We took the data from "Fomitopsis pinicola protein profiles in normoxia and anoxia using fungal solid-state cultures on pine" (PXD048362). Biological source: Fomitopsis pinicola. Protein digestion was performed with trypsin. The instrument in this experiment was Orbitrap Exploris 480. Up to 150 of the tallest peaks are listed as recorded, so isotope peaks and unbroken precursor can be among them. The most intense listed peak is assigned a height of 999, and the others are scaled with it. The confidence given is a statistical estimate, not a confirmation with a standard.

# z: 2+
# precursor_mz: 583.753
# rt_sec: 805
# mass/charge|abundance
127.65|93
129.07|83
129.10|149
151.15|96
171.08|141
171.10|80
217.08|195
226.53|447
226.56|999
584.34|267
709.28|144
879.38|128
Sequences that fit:
1. TDAGLDM[+15.9949]NEGK	0.90
Mods: oxidation on M7 | Monoisotopic mass: 1165.4921 Da | Matched intensity: 22% | Backbone bonds with an ion: 3 of 10 | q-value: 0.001 | From protein: CCT-beta (FOMPIDRAFT_1169112, S8EZH2) | Position in protein: 467-477 | Order taken from the database: T1-D2, G4-L5, D6-K11
Matched peaks:
y6: 709.28
y8: 879.38
b2: 217.08
y1-H2O: 129.10